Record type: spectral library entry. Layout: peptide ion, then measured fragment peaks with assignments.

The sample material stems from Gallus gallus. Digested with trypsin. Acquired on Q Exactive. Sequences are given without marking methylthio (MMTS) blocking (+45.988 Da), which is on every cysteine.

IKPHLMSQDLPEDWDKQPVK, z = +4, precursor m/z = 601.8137
101.076 7
104.054 6 M immonium
110.072 11 H immonium
120.081 6
129.102 100 y1-H2O
130.071 17
136.076 4
147.111 20 y1
159.090 41 W immonium
166.059 5
169.116 9
175.119 6
183.090 9
186.123 21
199.118 8
200.105 25
214.119 12
217.137 9
227.100 8
235.120 23
246.160 6
261.160 7
274.120 3
276.154 6
322.708 5
327.168 7
331.125 8 int. SQD
343.225 19
347.172 20
360.176 9
391.192 4
450.750 4 y7++
454.268 4 y4-NH3
460.257 6
476.300 4 b4
479.258 8
504.295 5
508.262 5 y8++
525.773 7 b9++
577.283 11
584.313 6
599.382 7 y5
621.315 40 y10++
643.345 77
677.854 6 y11++
690.364 11
714.410 6 y6
721.695 7 y18+++
735.366 4 y12++
742.421 14
761.409 22
809.361 22
855.508 10
862.452 22
875.447 9
881.375 5
899.409 10
922.443 7
988.529 13
1002.573 17
1015.520 8 y8
1050.539 7 b9
1144.564 7 y9
1241.617 21 y10
Reliability: 99%

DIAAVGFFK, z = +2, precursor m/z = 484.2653
104.053 1
110.072 1
115.087 2
120.081 14 F immonium
129.102 8 y1-H2O
133.061 2
136.076 1
141.102 6
143.096 4
147.113 8 y1
156.103 7
159.092 1
171.113 2 int. AV
175.119 1
177.102 1 int. GF-CO
183.112 5
185.145 1
199.181 1
201.124 100 a2
205.098 1 int. GF
211.168 2
229.118 18 b2
242.150 1 int. AAV
245.129 1
267.150 1
276.161 4
294.181 16 y2
300.155 6 b3
304.165 4 int. VGF
347.186 4
401.220 3
418.245 4
441.251 4 y3
498.272 12 y4
597.338 9 y5
668.377 9 y6
739.414 26 y7
Reliability: 99%

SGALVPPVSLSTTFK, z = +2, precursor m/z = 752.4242
102.055 5
110.072 6
120.081 10 F immonium
129.097 9
130.081 4
136.076 4
145.061 8 b2
147.113 7 y1
157.124 3
159.092 7
169.120 4
171.084 7
175.107 6
183.143 5
185.143 10
187.104 4
197.126 3
199.123 4
201.115 7
211.150 3
213.148 5
216.098 52 b3
226.110 4
242.150 5 int. GAL
244.118 6
270.145 9
284.153 4
294.178 8 y2
301.185 20
303.101 16
305.110 3
311.167 5
315.167 8
329.182 40 b4
372.221 6
374.138 9
381.217 3 int. PPVS
383.228 7
389.219 3
400.256 9 a5
410.241 3 b5-H2O
428.251 8 b5
490.278 6 y9++
494.296 3 int. PPVSL
503.294 2
507.783 6
529.286 3
538.803 36 y10++
581.328 3 int. PPVSLS
583.311 5 y5
682.375 3
696.397 2 y6
741.899 4
765.417 4 y7-H2O
783.426 14 y7
882.488 4 y8
919.525 3
930.495 3
948.508 4
979.549 13 y9
1014.556 24
1058.586 7 y10-H2O
1076.599 100 y10
1175.663 5 y11
Reliability: 99%